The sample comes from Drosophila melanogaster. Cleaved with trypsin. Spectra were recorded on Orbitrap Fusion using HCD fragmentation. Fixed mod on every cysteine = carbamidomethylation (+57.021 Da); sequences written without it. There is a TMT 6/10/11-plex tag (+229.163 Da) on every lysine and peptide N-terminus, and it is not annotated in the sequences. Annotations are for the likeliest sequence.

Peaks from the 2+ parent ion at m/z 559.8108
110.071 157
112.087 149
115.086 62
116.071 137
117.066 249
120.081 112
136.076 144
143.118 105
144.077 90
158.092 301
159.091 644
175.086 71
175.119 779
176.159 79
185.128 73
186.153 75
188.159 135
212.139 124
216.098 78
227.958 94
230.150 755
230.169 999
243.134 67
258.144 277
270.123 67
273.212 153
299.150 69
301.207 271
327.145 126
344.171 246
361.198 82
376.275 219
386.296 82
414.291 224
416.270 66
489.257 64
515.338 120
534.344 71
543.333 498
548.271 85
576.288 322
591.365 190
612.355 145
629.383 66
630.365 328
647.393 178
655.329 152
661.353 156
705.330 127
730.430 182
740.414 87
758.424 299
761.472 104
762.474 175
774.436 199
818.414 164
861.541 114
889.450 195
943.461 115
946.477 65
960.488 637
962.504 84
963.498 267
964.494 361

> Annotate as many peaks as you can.
  175.12 y1+ +R
  361.20 y2+ +W
  489.26 y3+ +Q
  576.29 y4+ +S
  705.33 y5+ +E
  818.41 y6+ +L
  301.21 b1+ +A
  414.29 b2+ +L
  543.33 b3+ +E
  630.37 b4+ +S
  758.42 b5+ +Q
  158.09 y1-NH3+
  344.17 y2-NH3+
  612.36 b4-H2O+
  740.41 b5-H2O+
  273.21 a1+
  386.30 a2+
  515.34 a3+
  730.43 a5+
  112.09 immonium R-NH3
  159.09 immonium W
  230.17 intact tag

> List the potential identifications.
ALESQWR
Chance of being right: 0.99

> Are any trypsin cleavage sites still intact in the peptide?
There are none.

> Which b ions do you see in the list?
b1, b2, b3, b4 and b5.

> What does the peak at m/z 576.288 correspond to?
m/z 576.288 is identified as y4+, representing the last 4 residues (SQWR), charge 1+.